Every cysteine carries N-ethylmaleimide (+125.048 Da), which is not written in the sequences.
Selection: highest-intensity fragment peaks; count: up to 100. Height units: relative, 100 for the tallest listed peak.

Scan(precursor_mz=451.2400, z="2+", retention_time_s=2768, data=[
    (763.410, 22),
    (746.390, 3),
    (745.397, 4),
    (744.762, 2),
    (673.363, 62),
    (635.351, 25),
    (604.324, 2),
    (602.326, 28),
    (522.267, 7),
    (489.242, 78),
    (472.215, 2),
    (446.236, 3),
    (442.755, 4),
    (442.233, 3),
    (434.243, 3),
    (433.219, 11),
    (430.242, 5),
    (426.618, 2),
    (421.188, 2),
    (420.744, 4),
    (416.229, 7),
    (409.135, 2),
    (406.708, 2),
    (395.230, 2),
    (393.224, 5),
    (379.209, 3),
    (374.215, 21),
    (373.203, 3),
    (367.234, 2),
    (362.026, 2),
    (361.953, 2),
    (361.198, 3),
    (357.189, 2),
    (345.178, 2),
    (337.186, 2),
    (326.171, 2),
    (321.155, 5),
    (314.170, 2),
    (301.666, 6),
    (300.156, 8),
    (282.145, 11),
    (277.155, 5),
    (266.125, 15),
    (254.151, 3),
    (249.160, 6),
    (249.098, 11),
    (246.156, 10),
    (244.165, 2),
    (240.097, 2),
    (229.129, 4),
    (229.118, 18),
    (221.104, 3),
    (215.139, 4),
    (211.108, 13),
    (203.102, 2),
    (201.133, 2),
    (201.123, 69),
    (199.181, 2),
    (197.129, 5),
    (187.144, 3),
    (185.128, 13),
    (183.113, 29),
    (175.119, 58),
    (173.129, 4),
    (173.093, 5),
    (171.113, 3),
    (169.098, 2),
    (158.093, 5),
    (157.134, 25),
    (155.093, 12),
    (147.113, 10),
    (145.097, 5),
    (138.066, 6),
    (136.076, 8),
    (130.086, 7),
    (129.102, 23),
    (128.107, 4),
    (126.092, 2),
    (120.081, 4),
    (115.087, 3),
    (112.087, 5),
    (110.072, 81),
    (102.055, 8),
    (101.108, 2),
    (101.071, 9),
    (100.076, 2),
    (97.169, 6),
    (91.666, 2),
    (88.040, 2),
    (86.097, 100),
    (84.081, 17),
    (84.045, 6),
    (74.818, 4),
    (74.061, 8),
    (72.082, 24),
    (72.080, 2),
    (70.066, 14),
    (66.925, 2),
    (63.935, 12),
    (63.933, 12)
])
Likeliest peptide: EVALDQAR (almost certain)
PTMs: none
Calculated mass: 900.4665 Da
Mass error: -1.2 ppm
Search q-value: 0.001
Protein: Exocyst complex component 4 (Sec8, Q9VNH6)
Taxon: Drosophila melanogaster
Measured neutral mass: 900.465 Da
Stretches of unproven order: E1-V2
Fragment ions:
72.082,immonium V
84.045,immonium E-H2O
86.097,immonium L/I
88.040,immonium D
101.071,immonium Q
102.055,a_1
112.087,immonium R-NH3
157.134,AL-CO internal
158.093,y_1-NH3
171.113,VA internal
175.119,y_1
185.128,AL internal
201.123,a_2
211.108,b_2-H2O
229.118,b_2
229.129,y_2-NH3
246.156,y_2
282.145,b_3-H2O
300.156,b_3
301.666,y_5^2
337.186,y_6^2
357.189,y_3-NH3
374.215,y_3
395.230,b_4-H2O
442.233,p-H2O^2
472.215,y_4-NH3
489.242,y_4
602.326,y_5
673.363,y_6

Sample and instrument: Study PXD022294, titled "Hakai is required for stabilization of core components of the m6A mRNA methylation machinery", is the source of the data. Species: Drosophila melanogaster. Experimental condition: strain: S2R+; material: cells; genotype: control knockdown (lacZ dsRNA). The sample was digested using trypsin. The spectra come from Q Exactive Plus, and fragmentation was by HCD.